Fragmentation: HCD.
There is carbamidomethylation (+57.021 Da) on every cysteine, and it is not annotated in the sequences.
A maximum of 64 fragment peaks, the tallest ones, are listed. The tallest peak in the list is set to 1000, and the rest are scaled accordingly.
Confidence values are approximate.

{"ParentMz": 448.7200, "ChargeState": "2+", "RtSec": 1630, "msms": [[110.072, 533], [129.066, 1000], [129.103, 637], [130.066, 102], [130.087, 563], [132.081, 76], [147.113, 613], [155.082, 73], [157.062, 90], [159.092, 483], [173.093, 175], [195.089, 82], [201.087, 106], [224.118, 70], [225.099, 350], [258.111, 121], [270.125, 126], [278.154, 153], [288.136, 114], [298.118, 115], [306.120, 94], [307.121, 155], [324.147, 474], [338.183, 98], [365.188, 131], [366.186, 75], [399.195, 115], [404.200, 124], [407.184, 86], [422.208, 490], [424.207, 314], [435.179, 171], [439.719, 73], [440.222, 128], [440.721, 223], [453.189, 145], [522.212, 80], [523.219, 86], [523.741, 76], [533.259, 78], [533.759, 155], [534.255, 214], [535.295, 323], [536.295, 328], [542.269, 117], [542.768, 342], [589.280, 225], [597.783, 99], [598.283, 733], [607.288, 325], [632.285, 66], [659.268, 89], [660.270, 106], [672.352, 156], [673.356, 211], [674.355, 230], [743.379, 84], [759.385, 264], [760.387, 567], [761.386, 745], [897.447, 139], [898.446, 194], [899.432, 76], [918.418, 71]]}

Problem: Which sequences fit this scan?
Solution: HSHLGSMK (prob. 90%)

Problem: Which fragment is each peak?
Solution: 110.07 = H immonium, 129.10 = y1-H2O, 130.09 = y1-NH3, 147.11 = y1, 225.10 = b2, 278.15 = y2, 338.18 = int SHL, 365.19 = y3, 404.20 = y4-H2O, 422.21 = y4, 439.72 = prec-H2O^2+, 535.30 = y5, 672.35 = y6, 759.39 = y7

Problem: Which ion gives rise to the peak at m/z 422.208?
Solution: The peak at m/z 422.208 comes from y4, that is, the last 4 residues (GSMK), charge 1+.

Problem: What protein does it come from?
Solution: Carboxypeptidase D (CPD, O75976), residues 1159 to 1166.

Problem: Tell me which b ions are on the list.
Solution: b2.